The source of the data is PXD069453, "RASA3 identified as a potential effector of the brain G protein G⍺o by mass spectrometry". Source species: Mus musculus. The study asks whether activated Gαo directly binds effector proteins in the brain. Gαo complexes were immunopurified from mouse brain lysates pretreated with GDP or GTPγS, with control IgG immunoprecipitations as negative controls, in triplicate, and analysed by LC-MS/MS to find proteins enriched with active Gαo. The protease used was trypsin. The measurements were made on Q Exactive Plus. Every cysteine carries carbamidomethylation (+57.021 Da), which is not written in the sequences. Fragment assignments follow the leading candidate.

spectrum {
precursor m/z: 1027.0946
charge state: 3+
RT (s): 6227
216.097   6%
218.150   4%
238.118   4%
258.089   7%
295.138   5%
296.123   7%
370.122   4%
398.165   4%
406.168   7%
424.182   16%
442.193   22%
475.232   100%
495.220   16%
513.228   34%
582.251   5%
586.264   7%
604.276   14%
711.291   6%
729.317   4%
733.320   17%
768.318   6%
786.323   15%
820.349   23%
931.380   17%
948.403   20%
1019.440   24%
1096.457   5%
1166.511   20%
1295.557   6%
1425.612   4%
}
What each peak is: 216.097 [int. SQ], 218.150 [y2], 238.118 [y4++], 258.089 [int. PC], 296.123 [b3-H2O], 424.182 [b4-H2O], 442.193 [b4], 475.232 [y4], 495.220 [b5-H2O], 513.228 [b5], 582.251 [b6-H2O], 586.264 [y5-H2O], 604.276 [y5], 711.291 [b7-H2O], 729.317 [b7], 733.320 [y6], 768.318 [b8-H2O], 786.323 [b8], 820.349 [y7], 931.380 [b9-H2O], 948.403 [y8], 1019.440 [y9], 1096.457 [b10], 1166.511 [y10], 1295.557 [y11]
ID: [Delta:H(2)C(2)]-EGTQASEGYFSQSQEEEFAQSEEPCAK - 0.90
Modified residues: an acetaldehyde adduct on the N-terminus
Mass error: -1.7 ppm
Bond coverage: 14 of 26
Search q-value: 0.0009
Protein: Drebrin (Dbn1, Q9QXS6)
Protein positions: 646-672
Species: Mus musculus
Precursor neutral mass: 3078.262 Da
Residues the ladder does not order: E1-Q4, S6-E7, Y9-F10, S11-E16, P24-C25, A26-K27